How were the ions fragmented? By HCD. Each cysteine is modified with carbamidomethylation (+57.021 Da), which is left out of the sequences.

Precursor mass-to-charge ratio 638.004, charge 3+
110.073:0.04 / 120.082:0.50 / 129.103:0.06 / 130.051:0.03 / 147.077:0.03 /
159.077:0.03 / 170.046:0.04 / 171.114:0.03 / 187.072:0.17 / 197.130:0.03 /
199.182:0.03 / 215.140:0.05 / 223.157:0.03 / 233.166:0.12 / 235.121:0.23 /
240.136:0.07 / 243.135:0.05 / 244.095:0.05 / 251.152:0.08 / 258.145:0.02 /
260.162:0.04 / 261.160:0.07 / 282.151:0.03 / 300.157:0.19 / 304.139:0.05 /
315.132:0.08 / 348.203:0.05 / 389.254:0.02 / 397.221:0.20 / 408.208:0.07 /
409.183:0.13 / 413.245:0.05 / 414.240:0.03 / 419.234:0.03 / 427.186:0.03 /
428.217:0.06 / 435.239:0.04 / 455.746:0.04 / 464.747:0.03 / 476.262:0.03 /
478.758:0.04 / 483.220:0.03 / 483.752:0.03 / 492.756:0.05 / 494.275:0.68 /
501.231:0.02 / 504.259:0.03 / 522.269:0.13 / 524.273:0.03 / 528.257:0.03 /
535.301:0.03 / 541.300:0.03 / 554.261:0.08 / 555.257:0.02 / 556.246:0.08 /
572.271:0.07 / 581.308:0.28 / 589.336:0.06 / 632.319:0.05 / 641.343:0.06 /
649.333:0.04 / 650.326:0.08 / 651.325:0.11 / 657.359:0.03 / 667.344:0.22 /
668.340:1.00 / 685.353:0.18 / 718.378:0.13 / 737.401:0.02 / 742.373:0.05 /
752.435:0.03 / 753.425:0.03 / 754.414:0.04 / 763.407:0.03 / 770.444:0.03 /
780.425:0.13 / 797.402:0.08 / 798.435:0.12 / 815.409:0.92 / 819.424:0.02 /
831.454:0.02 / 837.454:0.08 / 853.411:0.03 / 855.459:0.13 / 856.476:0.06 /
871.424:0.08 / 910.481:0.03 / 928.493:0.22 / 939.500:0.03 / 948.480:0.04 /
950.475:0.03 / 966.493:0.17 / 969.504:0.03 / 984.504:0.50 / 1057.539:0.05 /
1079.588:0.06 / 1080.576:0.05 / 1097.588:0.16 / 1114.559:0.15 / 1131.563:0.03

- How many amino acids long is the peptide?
  17 residues.

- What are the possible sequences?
  EKNEALLGELFSSPHLQ (confident, 99%)

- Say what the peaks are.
  immonium H (110.073); immonium F (120.082); y1-NH3 (130.051); y1 (147.077); GE-CO internal (159.077); LG internal (171.114); GE internal (187.072); HL-CO internal (223.157); LF-CO internal (233.166); PH internal (235.121); b2-H2O (240.136); y2-NH3 (243.135); NE internal (244.095); HL internal (251.152); b2 (258.145); y2 (260.162); LF internal (261.160); y5-H2O++ (282.151); LGE internal (300.157); NEA internal (315.132); PHL internal (348.203); y3 (397.221); y7++ (408.208); SSPH internal (409.183); LLGE internal (413.245); b8-H2O++ (419.234); NEAL internal (428.217); SPHL internal (435.239); y8-H2O++ (455.746); y8++ (464.747); y4-H2O (476.262); b4-H2O (483.220); b9-H2O++ (483.752); b9++ (492.756); y4 (494.275); b4 (501.231); b5-H2O (554.261); b5 (572.271); y5 (581.308); y6-H2O (650.326); a6 (657.359); b6-H2O (667.344); y6 (668.340); b6 (685.353); a7 (770.444); b7-H2O (780.425); y7-H2O (797.402); b7 (798.435); y7 (815.409); y15-NH3++ (819.424); b8-H2O (837.454); b8 (855.459); y8-H2O (910.481); y8 (928.493); b9-H2O (966.493); b9 (984.504); y9 (1057.539); b10-H2O (1079.588); b10 (1097.588); y10 (1114.559)